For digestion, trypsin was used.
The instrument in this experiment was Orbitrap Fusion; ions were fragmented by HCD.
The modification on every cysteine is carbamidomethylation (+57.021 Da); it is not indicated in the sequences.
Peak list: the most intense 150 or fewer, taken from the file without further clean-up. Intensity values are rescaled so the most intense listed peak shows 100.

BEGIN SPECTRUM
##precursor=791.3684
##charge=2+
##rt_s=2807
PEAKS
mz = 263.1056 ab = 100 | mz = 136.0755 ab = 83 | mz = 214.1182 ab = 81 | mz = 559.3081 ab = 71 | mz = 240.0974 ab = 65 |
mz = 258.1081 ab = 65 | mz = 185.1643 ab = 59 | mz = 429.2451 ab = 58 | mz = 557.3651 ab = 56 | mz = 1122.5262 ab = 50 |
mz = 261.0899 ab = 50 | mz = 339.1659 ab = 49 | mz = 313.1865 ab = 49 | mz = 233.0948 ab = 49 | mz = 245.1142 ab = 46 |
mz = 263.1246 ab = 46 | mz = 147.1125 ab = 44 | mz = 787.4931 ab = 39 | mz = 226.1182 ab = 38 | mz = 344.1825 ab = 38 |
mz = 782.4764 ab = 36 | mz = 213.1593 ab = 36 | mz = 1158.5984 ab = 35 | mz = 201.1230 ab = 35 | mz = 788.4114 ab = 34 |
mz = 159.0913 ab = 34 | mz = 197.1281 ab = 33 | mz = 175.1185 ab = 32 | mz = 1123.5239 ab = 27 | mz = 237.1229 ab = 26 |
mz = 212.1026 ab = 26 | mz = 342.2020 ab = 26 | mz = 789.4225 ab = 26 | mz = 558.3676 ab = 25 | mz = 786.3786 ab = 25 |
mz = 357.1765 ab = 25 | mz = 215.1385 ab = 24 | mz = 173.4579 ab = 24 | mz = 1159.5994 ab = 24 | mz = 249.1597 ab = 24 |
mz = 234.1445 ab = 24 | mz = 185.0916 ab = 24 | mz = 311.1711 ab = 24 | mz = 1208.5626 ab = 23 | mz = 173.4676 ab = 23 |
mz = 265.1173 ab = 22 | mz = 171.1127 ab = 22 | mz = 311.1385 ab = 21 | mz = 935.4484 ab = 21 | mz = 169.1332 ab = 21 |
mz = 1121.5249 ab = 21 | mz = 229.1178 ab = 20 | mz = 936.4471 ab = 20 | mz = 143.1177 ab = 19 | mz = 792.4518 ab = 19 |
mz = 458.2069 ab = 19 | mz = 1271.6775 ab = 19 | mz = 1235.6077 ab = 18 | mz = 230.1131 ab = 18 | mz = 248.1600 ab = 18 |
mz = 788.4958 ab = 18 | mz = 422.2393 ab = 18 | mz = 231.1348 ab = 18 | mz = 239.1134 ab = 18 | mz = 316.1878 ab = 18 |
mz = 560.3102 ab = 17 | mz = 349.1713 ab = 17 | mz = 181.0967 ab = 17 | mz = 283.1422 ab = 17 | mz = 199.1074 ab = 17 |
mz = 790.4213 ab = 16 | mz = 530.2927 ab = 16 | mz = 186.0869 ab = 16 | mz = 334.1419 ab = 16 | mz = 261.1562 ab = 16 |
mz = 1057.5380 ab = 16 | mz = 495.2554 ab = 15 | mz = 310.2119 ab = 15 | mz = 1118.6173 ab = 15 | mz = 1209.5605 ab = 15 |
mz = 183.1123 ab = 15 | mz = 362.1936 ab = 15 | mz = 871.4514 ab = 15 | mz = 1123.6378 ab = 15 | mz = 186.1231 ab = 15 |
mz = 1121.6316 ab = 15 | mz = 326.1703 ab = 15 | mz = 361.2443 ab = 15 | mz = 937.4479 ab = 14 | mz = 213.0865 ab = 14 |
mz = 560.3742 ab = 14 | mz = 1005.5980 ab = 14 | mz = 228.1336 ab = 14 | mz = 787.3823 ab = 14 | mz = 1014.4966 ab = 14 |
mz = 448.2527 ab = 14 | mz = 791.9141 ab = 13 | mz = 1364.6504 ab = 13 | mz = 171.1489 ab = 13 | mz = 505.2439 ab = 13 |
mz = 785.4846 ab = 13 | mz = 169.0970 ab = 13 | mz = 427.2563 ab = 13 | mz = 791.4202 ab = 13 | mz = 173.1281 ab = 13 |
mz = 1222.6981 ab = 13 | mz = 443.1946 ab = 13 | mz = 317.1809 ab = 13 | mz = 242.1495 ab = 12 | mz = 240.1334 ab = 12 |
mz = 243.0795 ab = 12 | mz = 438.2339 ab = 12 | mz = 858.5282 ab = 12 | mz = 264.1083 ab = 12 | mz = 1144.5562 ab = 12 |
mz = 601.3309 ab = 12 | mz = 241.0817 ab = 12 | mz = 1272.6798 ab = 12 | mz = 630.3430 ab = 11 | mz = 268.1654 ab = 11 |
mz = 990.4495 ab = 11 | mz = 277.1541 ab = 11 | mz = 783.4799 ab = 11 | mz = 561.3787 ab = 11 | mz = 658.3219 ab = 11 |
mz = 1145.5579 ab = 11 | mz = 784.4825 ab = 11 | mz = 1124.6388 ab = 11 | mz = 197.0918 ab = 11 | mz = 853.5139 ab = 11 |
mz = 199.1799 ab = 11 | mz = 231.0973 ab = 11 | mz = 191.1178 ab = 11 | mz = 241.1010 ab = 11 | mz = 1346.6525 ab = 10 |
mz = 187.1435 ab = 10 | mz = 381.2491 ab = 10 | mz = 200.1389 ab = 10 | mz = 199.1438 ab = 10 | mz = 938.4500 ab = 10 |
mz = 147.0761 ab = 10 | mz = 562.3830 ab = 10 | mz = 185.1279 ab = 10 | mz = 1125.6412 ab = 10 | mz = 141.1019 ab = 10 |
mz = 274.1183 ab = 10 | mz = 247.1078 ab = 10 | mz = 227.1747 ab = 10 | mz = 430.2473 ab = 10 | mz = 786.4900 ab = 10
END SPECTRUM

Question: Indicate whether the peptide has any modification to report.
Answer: Yes, record oxidation on M6.

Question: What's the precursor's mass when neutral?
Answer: 1580.722 Da. Working: subtract the proton mass 1.00728 from the m/z, then multiply by 2.

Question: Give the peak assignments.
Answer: y1 (147.11), immonium W (159.09), a2 (233.09), y2 (234.14), b2-H2O (243.08), b2 (261.09), y3 (349.17), b4-H2O (443.19), y5 (559.31), y5 M+1 (560.31), y6 (630.34), y8 (788.41), y9-CH4SO (871.45), y9 (935.45), y9 M+1 (936.45), y9 M+2 (937.45), y9 M+3 (938.45), y10 (1121.52), y11-CH4SO (1144.56), y11-CH4SO M+1 (1145.56), y11 (1208.56), y11 M+1 (1209.56)

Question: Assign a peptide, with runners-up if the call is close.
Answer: EMISWM(+15.99)GTAPIDSK, probability 0.99

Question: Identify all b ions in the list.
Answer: b2.